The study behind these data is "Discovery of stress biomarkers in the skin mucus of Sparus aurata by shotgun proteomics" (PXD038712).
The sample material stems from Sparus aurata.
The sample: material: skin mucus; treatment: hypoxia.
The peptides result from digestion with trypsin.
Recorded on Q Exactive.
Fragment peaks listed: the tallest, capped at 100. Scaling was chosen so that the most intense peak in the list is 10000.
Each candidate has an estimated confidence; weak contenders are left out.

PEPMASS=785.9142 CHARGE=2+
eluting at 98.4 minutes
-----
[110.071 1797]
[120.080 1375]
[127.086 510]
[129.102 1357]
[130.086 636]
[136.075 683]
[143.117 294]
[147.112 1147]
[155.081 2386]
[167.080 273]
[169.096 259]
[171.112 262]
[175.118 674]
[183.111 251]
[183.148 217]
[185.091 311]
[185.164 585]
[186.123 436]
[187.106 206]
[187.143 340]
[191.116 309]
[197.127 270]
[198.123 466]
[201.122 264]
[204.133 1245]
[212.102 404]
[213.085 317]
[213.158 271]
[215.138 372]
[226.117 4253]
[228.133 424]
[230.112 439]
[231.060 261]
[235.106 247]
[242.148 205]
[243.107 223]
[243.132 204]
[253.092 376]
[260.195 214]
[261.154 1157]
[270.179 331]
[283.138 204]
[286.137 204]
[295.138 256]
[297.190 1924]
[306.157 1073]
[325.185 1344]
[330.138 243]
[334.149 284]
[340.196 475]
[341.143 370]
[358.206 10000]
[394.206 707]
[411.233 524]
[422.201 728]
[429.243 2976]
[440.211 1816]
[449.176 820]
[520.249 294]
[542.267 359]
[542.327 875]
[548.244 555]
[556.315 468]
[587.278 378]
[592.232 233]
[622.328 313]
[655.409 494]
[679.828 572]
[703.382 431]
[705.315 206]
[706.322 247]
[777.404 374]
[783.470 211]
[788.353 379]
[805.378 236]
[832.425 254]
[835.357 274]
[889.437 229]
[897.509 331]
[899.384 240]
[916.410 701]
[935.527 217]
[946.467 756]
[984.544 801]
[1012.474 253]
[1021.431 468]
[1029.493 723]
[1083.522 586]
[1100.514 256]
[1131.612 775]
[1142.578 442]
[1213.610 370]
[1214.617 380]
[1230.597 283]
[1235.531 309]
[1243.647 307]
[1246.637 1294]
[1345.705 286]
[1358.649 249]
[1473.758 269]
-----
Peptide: PGAVDFSNQLLAPGGK
Confidence: 0.90
Mods: none | Elemental formula: C70H111N19O22 | Calculated monoisotopic mass: 1569.8151 Da | Explained intensity: 69% | Precursor neutral mass: 1569.814 Da
Peak labels: 147.112 (y1), 204.133 (y2), 261.154 (y3), 358.206 (y4), 429.243 (y5), 542.327 (y6), 655.409 (y7), 783.470 (y8), 897.509 (y9), 984.544 (y10), 1131.612 (y11), 1246.637 (y12), 1345.705 (y13), 1473.758 (y15), 155.081 (b2), 226.117 (b3), 325.185 (b4), 440.211 (b5), 587.278 (b6), 788.353 (b8), 916.410 (b9), 1029.493 (b10), 1142.578 (b11), 1213.610 (b12), 129.102 (y1-H2O), 130.086 (y1-NH3), 186.123 (y2-H2O), 187.106 (y2-NH3), 340.196 (y4-H2O), 422.201 (b5-H2O), 899.384 (b9-NH3), 1012.474 (b10-NH3), 127.086 (a2), 198.123 (a3), 297.190 (a4), 777.404 (p-NH3 2+), 143.117 (AV-CO internal), 169.096 (AP internal), 171.112 (AV internal), 212.102 (PGG internal), 228.133 (GAV internal), 235.106 (FS internal), 242.148 (QL internal), 243.107 (NQ internal), 283.138 (APGG internal), 286.137 (AVD internal), 330.138 (SNQ internal), 120.080 (imm(F)), 1214.617 (b12 13C)